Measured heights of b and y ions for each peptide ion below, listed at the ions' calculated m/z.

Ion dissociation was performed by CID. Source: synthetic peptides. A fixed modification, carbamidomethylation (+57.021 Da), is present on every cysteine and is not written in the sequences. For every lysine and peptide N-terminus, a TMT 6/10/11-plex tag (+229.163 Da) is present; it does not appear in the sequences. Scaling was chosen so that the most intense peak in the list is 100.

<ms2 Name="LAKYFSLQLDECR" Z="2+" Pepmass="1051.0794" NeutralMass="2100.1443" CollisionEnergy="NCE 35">
<mz>335.150 343.254 414.291 464.192 579.219 584.860 641.402 692.303 705.431 761.974 771.549 819.487 820.362 844.437 879.956 884.008 933.446 934.613 964.024 1020.478 1081.681 1167.546 1168.713 1281.797 1330.610 1409.856 1522.940 1637.967 1687.868 1758.905 1767.009 1927.040</mz>
<relInt>14 7 4 41 13 3 5 9 13 8 21 15 26 15 24 14 15 23 21 58 14 25 21 11 36 18 10 100 8 16 28 10</relInt>
<ion>"y2" "b1" "b2" "y3" "y4" "b6^2+" "b7^2+" "y5" "b8^2+" "b9^2+" "b3" "b10^2+" "y6" "y11^2+" "y12^2+" "b11^2+" "y7" "b4" "b12^2+" "y8" "b5" "y9" "b6" "b7" "y10" "b8" "b9" "b10" "y11" "y12" "b11" "b12"</ion>
</ms2>

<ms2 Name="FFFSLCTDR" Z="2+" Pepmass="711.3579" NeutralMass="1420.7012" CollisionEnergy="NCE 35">
<mz>290.146 376.174 377.239 391.194 523.242 524.307 551.224 664.308 671.375 751.340 758.407 871.492 898.409 1031.522 1045.477 1132.570 1247.597</mz>
<relInt>3 5 43 5 2 34 8 11 28 21 26 36 35 23 59 7 100</relInt>
<ion>"y2" "y6^2+" "b1" "y3" "y8^2+" "b2" "y4" "y5" "b3" "y6" "b4" "b5" "y7" "b6" "y8" "b7" "b8"</ion>
</ms2>

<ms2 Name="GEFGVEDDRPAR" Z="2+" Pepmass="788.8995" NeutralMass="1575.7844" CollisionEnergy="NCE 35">
<mz>343.209 416.234 499.310 563.303 581.286 614.337 617.799 620.324 645.807 701.844 719.393 729.364 848.435 858.406 963.462 1014.496 1078.489 1161.565 1234.590 1331.643 1402.680</mz>
<relInt>28 15 60 4 6 49 6 7 3 30 10 16 21 1 90 3 100 7 9 1 6</relInt>
<ion>"y3" "b2" "y4" "b3" "y10^2+" "y5" "b9^2+" "b4" "y11^2+" "b11^2+" "b5" "y6" "b6" "y7" "b7" "y9" "b8" "y10" "b9" "b10" "b11"</ion>
</ms2>

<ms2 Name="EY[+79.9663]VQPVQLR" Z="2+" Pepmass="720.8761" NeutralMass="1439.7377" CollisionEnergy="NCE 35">
<mz>288.203 359.213 416.262 515.330 602.242 612.383 701.311 740.441 829.369 839.510 926.422 1025.491 1082.539 1153.549 1266.633</mz>
<relInt>7 11 20 2 13 72 23 13 100 12 2 34 12 17 18</relInt>
<ion>"y2" "b1" "y3" "y4" "b2" "y5" "b3" "y6" "b4" "y7" "b5" "b6" "y8" "b7" "b8"</ion>
</ms2>

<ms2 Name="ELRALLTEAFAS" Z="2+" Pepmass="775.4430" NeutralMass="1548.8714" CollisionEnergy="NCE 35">
<mz>359.213 463.305 472.297 513.829 578.350 596.340 613.869 628.398 687.403 699.435 722.922 738.367 812.519 925.603 1026.651 1078.589 1155.693 1191.673 1226.731 1373.799</mz>
<relInt>3 3 1 6 54 2 100 2 94 2 92 3 3 6 4 1 8 5 15 4</relInt>
<ion>"b1" "b6^2+" "b2" "b7^2+" "b8^2+" "y11^2+" "b9^2+" "b3" "b10^2+" "b4" "b11^2+" "y7" "b5" "b6" "b7" "y10" "b8" "y11" "b9" "b10"</ion>
</ms2>

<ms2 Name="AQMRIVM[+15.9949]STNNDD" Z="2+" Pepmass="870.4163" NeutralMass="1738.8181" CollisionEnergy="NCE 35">
<mz>301.207 363.115 429.266 464.784 477.158 538.301 560.306 578.205 581.817 632.341 656.287 665.237 689.363 716.407 746.384 803.898 812.273 829.492 911.341 928.560 1075.595 1162.627 1180.526 1263.675 1311.567 1377.718 1439.625</mz>
<relInt>2 1 3 2 1 4 2 3 2 4 2 3 9 5 14 100 17 50 6 15 6 3 1 2 1 1 2</relInt>
<ion>"b1" "y3" "b2" "b6^2+" "y4" "b7^2+" "b3" "y5" "b8^2+" "b9^2+" "y11^2+" "y6" "b10^2+" "b4" "b11^2+" "b12^2+" "y7" "b5" "y8" "b6" "b7" "b8" "y10" "b9" "y11" "b10" "y12"</ion>
</ms2>

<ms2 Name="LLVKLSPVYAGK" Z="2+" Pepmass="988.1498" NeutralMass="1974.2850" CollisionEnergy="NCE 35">
<mz>343.254 376.276 432.263 433.297 456.338 504.334 555.407 556.894 605.420 654.955 667.398 710.950 736.486 760.484 766.466 772.005 800.516 817.026 863.519 912.665 950.551 1025.749 1063.635 1112.781 1209.833 1308.902 1420.893 1471.965 1519.961 1543.002 1600.024 1633.045</mz>
<relInt>15 11 1 24 31 24 25 7 2 8 41 20 9 22 7 9 11 59 95 100 98 64 60 59 1 21 40 18 19 15 9 17</relInt>
<ion>"b1" "y1" "y6^2+" "y2" "b2" "y3" "b3" "b6^2+" "b7^2+" "b8^2+" "y4" "y9^2+" "b9^2+" "y10^2+" "y5" "b10^2+" "b11^2+" "y11^2+" "y6" "b4" "y7" "b5" "y8" "b6" "b7" "b8" "y9" "b9" "y10" "b10" "b11" "y11"</ion>
</ms2>

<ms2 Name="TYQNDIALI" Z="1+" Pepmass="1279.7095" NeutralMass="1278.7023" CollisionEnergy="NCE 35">
<mz>494.281 622.340 736.383 851.410 964.494 1035.531 1148.615</mz>
<relInt>4 7 7 93 50 87 100</relInt>
<ion>"b2" "b3" "b4" "b5" "b6" "b7" "b8"</ion>
</ms2>

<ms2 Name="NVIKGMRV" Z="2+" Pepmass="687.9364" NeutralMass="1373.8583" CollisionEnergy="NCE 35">
<mz>231.628 344.213 405.228 410.257 443.282 457.315 462.249 466.799 485.826 516.333 551.346 556.366 629.397 819.507 913.624 932.591 970.645 1031.660 1101.685</mz>
<relInt>1 7 2 2 7 5 3 3 3 17 9 10 100 7 4 10 1 8 4</relInt>
<ion>"y4^2+" "b1" "y3" "y5^2+" "b2" "b4^2+" "y4" "y6^2+" "b5^2+" "y7^2+" "b6^2+" "b3" "b7^2+" "y5" "b4" "y6" "b5" "y7" "b6"</ion>
</ms2>

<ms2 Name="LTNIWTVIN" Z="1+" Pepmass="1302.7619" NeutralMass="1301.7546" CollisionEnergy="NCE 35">
<mz>444.302 558.345 671.429 857.508 958.556 1057.624 1170.708</mz>
<relInt>1 8 19 23 30 68 100</relInt>
<ion>"b2" "b3" "b4" "b5" "b6" "b7" "b8"</ion>
</ms2>

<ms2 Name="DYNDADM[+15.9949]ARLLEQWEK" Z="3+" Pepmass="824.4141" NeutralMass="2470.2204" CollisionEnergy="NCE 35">
<mz>376.276 691.398 737.330 774.924 867.956 923.394 1048.483 1064.023</mz>
<relInt>20 20 100 80 80 100 20 20</relInt>
<ion>"y1" "y3" "b4" "y10^2+" "y12^2+" "b6" "b15^2+" "y15^2+"</ion>
</ms2>

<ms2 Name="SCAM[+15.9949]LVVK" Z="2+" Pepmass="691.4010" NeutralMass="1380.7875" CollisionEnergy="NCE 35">
<mz>317.202 376.276 475.344 477.233 533.304 548.270 574.413 695.305 808.389 834.532 905.569 907.458 1006.526 1065.600</mz>
<relInt>19 100 90 24 2 29 49 6 24 11 15 46 49 13</relInt>
<ion>"b1" "y1" "y2" "b2" "y7^2+" "b3" "y3" "b4" "b5" "y5" "y6" "b6" "b7" "y7"</ion>
</ms2>